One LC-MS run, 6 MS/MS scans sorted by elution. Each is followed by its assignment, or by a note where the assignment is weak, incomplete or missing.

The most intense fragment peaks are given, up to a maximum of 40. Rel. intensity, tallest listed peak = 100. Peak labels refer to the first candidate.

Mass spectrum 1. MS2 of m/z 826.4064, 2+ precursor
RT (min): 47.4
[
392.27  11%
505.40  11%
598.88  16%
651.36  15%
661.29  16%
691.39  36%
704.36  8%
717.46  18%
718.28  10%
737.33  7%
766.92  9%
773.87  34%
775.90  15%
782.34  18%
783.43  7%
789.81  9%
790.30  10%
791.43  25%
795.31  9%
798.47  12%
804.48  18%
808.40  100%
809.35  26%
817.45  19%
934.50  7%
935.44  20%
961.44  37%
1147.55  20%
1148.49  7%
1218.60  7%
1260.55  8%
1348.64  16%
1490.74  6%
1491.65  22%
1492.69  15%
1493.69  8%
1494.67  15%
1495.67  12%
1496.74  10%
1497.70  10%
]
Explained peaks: 791.43 a6; 817.45 precursor-H2O(2+); 1348.64 b11
Putative peptide: [TMTpro]-AGADVTDEAVDER [good]
Chemical formula: C61[13C]7H111N17[15N]2O28; Intensity explained: 9%; Bond coverage: 1 of 12; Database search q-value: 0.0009; Observed mass: 1650.798 Da; Order taken from the database: A1-D11, E12-R13

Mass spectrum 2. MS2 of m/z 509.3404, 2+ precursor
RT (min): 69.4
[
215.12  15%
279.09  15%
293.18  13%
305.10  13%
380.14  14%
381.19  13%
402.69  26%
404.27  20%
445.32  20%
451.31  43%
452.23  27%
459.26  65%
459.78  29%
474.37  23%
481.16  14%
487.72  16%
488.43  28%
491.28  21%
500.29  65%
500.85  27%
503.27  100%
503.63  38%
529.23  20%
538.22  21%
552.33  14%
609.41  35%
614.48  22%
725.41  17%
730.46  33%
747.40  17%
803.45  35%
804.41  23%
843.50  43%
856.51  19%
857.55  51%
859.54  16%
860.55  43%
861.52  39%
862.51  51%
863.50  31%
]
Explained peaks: 500.29 precursor-H2O(2+); 843.50 b6; 730.46 b5; 614.48 y6; 404.27 b1
Putative peptide: [TMTpro]-VLGGVLR [fair]; [TMTpro]-VGLGVLR [speculative]
Observed mass: 1016.666 Da

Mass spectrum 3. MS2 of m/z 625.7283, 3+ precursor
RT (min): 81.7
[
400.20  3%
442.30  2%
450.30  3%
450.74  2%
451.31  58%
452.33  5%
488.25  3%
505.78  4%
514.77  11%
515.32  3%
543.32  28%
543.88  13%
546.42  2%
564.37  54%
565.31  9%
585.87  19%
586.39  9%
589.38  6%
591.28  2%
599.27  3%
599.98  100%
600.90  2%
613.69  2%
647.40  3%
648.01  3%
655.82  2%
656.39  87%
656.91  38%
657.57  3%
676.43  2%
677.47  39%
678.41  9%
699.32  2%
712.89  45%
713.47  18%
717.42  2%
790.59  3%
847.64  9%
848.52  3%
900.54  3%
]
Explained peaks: 599.98 b8(2+); 656.39 b9(2+); 451.31 y1; 564.37 y2; 712.89 b10(2+); 677.47 y3; 543.32 b7(2+); 514.77 b6(2+); 847.64 y5; 565.31 y2 13C; 586.39 y8-H2O(2+); 678.41 y3 13C; 589.38 b2; 452.33 y1 13C; 505.78 b6-H2O(2+); 488.25 y6(2+); 790.59 y4; 647.40 b9-H2O(2+); 848.52 y5 13C; 900.54 b5; 442.30 b1; 450.74 b5(2+); 546.42 y2-H2O
Putative peptide: [TMTpro]-HFPLTQGILIK[TMTpro] [firm]
Chemical formula: C77[13C]14H149N17[15N]4O20; Intensity explained: 80%; Bond coverage: 8 of 10; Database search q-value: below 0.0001; Observed mass: 1874.163 Da; Order taken from the database: P3-T5

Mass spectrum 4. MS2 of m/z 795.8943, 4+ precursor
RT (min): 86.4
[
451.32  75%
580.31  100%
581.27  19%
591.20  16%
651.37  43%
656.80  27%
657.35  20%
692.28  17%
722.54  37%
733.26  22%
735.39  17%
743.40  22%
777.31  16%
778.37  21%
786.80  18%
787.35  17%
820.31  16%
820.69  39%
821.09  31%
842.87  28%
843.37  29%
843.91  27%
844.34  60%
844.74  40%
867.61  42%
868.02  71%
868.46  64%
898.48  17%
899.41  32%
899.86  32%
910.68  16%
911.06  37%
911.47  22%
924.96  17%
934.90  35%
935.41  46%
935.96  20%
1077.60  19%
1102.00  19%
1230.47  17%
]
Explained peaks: 580.31 y2; 451.32 y1; 935.41 b15(2+); 651.37 y3; 722.54 y4; 899.41 b14(2+); 843.37 b13(2+); 656.80 y9(2+); 1102.00 b18(2+); 581.27 y2 13C; 786.80 b12(2+); 692.28 y10(2+); 1230.47 b20(2+); 777.31 b12-H2O(2+)
Putative peptide: [TMTpro]-VLSDDGYGEDSEIIAGM[Oxidation]EWAAAEK[TMTpro] [good]
Chemical formula: C126[13C]14H216N28[15N]4O49S; Intensity explained: 39%; Bond coverage: 9 of 23; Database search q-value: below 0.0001; Observed mass: 3179.548 Da; Order taken from the database: V1-E12, G16-E18, W19-A20

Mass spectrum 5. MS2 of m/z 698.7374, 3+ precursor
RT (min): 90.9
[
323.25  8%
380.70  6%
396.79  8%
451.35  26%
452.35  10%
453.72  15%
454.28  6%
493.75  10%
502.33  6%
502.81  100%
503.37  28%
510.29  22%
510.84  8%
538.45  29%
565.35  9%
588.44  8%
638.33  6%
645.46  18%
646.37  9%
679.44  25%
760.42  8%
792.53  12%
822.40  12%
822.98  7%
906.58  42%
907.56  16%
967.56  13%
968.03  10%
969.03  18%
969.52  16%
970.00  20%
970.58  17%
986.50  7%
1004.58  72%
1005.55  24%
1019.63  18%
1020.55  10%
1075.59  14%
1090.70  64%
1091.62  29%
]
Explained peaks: 502.81 y6(2+); 1004.58 y6; 1090.70 b7; 906.58 b5; 1091.62 b7 13C; 538.45 y7(2+); 451.35 y1; 679.44 b3; 1005.55 y6 13C; 510.29 b6(2+); 1019.63 b6; 645.46 y3; 907.56 y5; 1075.59 y7; 822.40 b12(2+) or y12(2+); 792.53 b4; 493.75 y6-H2O(2+); 1020.55 b6 13C; 646.37 y3 13C; 565.35 b2; 760.42 y4; 588.44 y2; 323.25 y3(2+); 986.50 y6-H2O; 454.28 y5(2+); 380.70 y4(2+)
Putative peptide: [TMTpro]-FLNLNIAPFDGHK[TMTpro] [firm]
Chemical formula: C86[13C]14H154N20[15N]4O24; Intensity explained: 77%; Bond coverage: 11 of 12; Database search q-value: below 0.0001; Observed mass: 2093.190 Da; Order taken from the database: F1-L2

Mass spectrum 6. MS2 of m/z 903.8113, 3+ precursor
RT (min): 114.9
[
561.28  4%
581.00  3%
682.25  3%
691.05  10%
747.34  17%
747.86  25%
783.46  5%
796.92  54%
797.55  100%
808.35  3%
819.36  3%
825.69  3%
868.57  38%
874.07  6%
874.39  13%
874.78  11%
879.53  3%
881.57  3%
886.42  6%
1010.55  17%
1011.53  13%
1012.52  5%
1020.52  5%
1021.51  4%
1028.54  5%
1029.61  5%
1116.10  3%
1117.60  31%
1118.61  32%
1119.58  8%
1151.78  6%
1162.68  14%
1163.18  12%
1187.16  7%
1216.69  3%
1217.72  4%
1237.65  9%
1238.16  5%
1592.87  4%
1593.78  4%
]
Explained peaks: 796.92 b13(2+); 1117.60 y12; 747.86 b12(2+); 874.39 b15(2+); 691.05 b11(2+); 1237.65 a10 or b23(2+); 1592.87 b13; 1593.78 b13 13C; 879.53 a6; 1216.69 y13; 808.35 b5
Putative peptide: [TMTpro]-DSATEVLTGSDLVPGLADALAATFA [tentative]
Observed mass: 2708.412 Da

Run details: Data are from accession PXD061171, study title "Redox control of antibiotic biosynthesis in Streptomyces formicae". Taxonomy: Streptomyces formicae. The sample: material: whole-cell biomass; medium: SFM agar; time: 5 days growth. Digestion was done with trypsin. Peptides were fragmented with CID and the spectra were recorded on Orbitrap Eclipse. Fragment tolerance: 0.5 m/z.